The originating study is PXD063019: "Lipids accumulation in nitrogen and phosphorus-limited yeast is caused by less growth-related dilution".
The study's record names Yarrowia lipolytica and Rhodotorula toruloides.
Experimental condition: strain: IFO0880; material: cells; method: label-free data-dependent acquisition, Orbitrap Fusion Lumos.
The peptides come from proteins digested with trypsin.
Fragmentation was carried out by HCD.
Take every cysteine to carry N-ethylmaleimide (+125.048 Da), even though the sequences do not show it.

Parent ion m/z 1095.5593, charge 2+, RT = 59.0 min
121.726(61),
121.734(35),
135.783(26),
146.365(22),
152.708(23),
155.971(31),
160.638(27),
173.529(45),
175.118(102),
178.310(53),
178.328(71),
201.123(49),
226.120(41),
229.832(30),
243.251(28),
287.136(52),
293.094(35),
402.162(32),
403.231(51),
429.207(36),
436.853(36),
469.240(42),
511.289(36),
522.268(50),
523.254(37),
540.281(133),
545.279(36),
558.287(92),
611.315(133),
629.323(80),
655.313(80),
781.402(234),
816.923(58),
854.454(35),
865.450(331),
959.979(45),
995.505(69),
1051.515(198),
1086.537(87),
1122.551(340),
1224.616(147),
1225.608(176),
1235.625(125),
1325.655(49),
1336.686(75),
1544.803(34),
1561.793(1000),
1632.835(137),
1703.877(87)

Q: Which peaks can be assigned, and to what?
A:
175.118,y1
403.231,y3
655.313,y5
865.450,y7
1051.515,y9
1122.551,y10
1235.625,y11
1336.686,y12
1561.793,y14
781.402,y14(2+)
1632.835,y15
816.923,y15(2+)
1703.877,y16
959.979,y18(2+)
995.505,y19(2+)
201.123,b2
558.287,b6
629.323,b7
1325.655,b14
469.240,b5-H2O
540.281,b6-H2O
611.315,b7-H2O
1086.537,prec-H2O(2+)
226.120,internal PQ
287.136,internal ASQ
511.289,internal PQTIA

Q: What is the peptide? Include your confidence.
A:
#1 SLASQAAPQTIAGEPLHDLDR, 0.99

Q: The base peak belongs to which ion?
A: Ion y14 is the peak at m/z 1561.793: the last 14 residues (PQTIAGEPLHDLDR), charge 1+.

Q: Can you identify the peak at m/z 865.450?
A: The ion at m/z 865.450 is y7, corresponding to the last 7 residues (PLHDLDR), charge 1+.